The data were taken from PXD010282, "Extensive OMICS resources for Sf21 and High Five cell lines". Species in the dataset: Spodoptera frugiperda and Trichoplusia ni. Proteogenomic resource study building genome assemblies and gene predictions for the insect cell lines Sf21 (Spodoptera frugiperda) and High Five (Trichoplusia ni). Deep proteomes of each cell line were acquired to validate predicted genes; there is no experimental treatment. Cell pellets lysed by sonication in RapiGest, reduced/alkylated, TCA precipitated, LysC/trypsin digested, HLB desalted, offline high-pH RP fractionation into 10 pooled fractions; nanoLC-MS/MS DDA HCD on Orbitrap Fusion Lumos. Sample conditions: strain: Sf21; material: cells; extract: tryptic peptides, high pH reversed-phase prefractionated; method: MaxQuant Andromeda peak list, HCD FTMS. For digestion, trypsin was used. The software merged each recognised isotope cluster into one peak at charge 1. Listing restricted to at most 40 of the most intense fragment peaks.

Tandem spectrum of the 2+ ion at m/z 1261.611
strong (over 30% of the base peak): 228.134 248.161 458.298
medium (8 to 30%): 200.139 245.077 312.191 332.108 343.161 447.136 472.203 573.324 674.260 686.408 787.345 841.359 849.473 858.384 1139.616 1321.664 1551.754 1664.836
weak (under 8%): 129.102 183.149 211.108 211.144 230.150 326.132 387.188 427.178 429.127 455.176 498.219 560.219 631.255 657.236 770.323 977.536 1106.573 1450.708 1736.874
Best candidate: NLDESDLAITESQEQYLDPITK
Est. probability: 99%
PTMs: none; Chemical formula: C108H172N26O43; Calculated monoisotopic mass: 2521.2072 Da; Organism: Spodoptera frugiperda; Residues the ladder does not order: N1-L2, S5-D6, S12-Q13, P19-I20, T21-K22
Interpreted peaks: 458.298 y4 | 248.161 y2 | 228.134 b2 | 1551.754 y13 | 200.139 a2 | 573.324 y5 | 858.384 b8 | 1321.664 y11 | 1664.836 y14 | 841.359 b8-NH3 | 472.203 b4 | 343.161 b3 | 849.473 y7 | 245.077 internal DE | 674.260 b6 | 686.408 y6 | 447.136 internal DESD | 312.191 internal PIT | 332.108 internal DES | 787.345 b7 | 1450.708 y12 | 183.149 internal PI-CO | 770.323 b7-NH3 | 657.236 b6-NH3 | 129.102 y1-H2O | 455.176 b4-NH3 | 387.188 internal SDLA | 1106.573 y9 | 230.150 y2-H2O | 211.108 b2-NH3 | 977.536 y8 | 211.144 internal PI | 326.132 b3-NH3